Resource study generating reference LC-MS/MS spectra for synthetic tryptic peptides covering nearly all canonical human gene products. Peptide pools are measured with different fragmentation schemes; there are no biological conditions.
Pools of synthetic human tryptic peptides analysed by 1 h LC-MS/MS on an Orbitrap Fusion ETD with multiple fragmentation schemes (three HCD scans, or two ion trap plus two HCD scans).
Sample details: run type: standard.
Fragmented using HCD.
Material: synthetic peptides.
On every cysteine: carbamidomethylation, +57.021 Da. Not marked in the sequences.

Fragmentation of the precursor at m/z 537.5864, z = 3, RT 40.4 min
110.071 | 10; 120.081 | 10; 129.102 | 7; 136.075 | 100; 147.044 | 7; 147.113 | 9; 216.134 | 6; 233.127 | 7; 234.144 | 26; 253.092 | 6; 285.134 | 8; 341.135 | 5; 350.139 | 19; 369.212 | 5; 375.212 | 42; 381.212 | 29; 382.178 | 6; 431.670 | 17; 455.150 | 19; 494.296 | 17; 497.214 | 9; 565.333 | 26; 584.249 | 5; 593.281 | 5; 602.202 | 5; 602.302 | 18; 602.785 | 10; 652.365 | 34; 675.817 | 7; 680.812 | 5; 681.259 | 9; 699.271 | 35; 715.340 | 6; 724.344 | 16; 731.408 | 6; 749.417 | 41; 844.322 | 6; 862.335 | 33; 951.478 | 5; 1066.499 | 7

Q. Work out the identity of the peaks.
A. y1 at 147.113, y2 at 234.144, y3 at 381.212, y4 at 494.296, y5 at 565.333, y6 at 652.365, y7 at 749.417, y7++ at 375.212, y9 at 951.478, y10 at 1066.499, y12++ at 675.817, y13++ at 724.344, b7 at 862.335, b7++ at 431.670, y1-H2O at 129.102, y2-H2O at 216.134, y7-H2O at 731.408, y11-H2O++ at 593.281, y13-H2O++ at 715.340, b7-H2O at 844.322, a2 at 233.127, internal HD at 253.092, internal FH at 285.134, internal PSAL at 369.212, internal HDSD at 455.150, internal PFHD at 497.214, internal PFHDS at 584.249, internal PFHDSD at 699.271, Imm-H at 110.071, Imm-F at 120.081, Imm-Y at 136.075

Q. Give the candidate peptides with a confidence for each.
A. YPFHDSDPSALFSK (99%)

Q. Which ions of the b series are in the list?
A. b7.

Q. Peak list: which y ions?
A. y1, y2, y3, y4, y5, y6, y7, y9, y10, y12 and y13.

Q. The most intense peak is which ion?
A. m/z 136.075 represents Imm-Y, namely the immonium ion of tyrosine.

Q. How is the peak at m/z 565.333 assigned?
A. Assignment for m/z 565.333: y5, i.e. the last 5 residues (ALFSK), charge 1+.